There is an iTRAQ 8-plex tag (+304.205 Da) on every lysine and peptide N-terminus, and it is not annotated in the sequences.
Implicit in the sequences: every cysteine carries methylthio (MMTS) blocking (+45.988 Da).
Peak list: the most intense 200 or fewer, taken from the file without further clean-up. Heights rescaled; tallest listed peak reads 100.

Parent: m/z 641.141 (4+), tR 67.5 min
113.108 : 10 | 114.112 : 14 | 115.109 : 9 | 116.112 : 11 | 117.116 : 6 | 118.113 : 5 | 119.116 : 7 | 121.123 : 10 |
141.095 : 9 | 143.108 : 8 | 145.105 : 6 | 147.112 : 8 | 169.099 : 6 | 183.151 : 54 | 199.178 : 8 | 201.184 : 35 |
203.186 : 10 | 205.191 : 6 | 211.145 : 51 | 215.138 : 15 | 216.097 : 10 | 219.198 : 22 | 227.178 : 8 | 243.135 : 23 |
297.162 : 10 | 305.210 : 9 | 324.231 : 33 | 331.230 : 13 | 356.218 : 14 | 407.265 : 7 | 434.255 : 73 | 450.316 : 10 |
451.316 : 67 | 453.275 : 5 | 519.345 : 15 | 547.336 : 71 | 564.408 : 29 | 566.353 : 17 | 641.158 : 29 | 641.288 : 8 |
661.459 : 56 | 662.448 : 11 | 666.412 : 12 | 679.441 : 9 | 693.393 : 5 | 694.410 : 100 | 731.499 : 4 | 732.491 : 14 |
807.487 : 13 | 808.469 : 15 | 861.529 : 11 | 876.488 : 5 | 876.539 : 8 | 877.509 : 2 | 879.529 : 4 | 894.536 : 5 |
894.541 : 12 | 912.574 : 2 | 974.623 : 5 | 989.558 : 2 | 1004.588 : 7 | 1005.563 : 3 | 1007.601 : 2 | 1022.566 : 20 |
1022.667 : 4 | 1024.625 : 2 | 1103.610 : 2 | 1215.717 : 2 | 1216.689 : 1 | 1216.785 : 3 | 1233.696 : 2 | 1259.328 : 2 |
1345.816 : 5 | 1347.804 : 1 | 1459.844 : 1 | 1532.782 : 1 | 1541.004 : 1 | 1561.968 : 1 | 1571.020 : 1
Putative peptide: EIFLSQPILLELEAPLK
Certainty: very strong
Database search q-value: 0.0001; Order taken from the database: P7-L9, L10-E11
Peaks accounted for: 113.108 reporter ion, 114.112 reporter ion, 115.109 reporter ion, 116.112 reporter ion, 117.116 reporter ion, 118.113 reporter ion, 119.116 reporter ion, 121.123 reporter ion, 169.099 int AP, 211.145 int PI, 215.138 int LE-CO, 216.097 int SQ, 243.135 int LE, 305.210 cleaved tag, 324.231 int PIL, 331.230 y3 2+, 356.218 int LLE, 434.255 b1, 451.316 y1, 519.345 a2, 547.336 b2, 564.408 y2, 566.353 int PILLE, 661.459 y3, 666.412 a3, 679.441 int PILLEL, 694.410 b3, 732.491 y4, 807.487 b4, 861.529 y5, 894.536 b5, 974.623 y6, 1004.588 b6-H2O, 1005.563 b6-NH3, 1022.566 b6, 1345.816 b9

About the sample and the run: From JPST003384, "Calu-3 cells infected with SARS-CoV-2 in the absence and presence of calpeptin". The sample was obtained from Homo sapiens. The sample: strain: Calu-3; material: cells. Digestion enzyme: trypsin. MS/MS acquired on TripleTOF 5600.